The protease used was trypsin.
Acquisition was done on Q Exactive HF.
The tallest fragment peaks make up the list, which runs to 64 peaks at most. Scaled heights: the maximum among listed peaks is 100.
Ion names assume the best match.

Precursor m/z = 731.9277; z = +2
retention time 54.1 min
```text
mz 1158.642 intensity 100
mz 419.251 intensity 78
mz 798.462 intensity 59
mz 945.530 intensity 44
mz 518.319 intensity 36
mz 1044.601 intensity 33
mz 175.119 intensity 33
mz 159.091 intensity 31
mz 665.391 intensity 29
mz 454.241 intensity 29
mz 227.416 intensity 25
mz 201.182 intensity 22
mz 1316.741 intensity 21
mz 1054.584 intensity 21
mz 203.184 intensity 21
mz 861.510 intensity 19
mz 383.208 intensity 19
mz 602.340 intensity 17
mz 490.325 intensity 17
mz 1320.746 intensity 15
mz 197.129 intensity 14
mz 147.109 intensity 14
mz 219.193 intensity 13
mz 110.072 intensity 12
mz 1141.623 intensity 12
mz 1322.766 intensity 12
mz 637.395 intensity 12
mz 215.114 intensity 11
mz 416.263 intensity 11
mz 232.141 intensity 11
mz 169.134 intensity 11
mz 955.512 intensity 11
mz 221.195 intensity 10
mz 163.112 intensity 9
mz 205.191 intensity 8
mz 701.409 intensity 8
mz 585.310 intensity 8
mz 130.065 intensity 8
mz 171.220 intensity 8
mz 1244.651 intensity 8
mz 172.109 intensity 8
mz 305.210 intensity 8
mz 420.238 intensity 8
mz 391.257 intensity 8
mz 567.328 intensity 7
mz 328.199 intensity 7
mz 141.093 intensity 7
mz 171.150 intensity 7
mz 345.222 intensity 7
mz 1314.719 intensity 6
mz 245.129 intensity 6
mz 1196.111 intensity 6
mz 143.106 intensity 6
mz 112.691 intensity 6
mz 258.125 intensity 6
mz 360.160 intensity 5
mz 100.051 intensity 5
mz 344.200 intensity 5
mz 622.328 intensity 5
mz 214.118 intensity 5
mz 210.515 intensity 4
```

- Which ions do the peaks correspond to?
  419.251 is b1, 798.462 is y7, 945.530 is y8, 518.319 is b2, 1044.601 is y9, 175.119 is y1, 159.091 is imm W, 665.391 is b3, 454.241 is int. PVWA, 861.510 is b5, 383.208 is int. PVW, 602.340 is y5, 490.325 is a2, 197.129 is int. PV, 637.395 is a3, 215.114 is y2-NH3, 416.263 is y4, 232.141 is y2, 169.134 is int. PV-CO, 701.409 is y6, 585.310 is y5-NH3, 305.210 is intact tag, 391.257 is a1, 567.328 is int. PVWAL, 328.199 is y3-NH3, 345.222 is y3, 245.129 is int. FP, 258.125 is int. WA, 344.200 is int. VFP

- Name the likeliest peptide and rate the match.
  [iTRAQ8plex]-NVFPVWALGR
Confidence in the match: 99%

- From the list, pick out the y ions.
  y1, y2, y3, y4, y5, y6, y7, y8 and y9.

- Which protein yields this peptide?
  Terpene cyclase/mutase family member (LSS, A0A452EFS5), residues 711 to 720 (other genes whose proteins hold it: 3).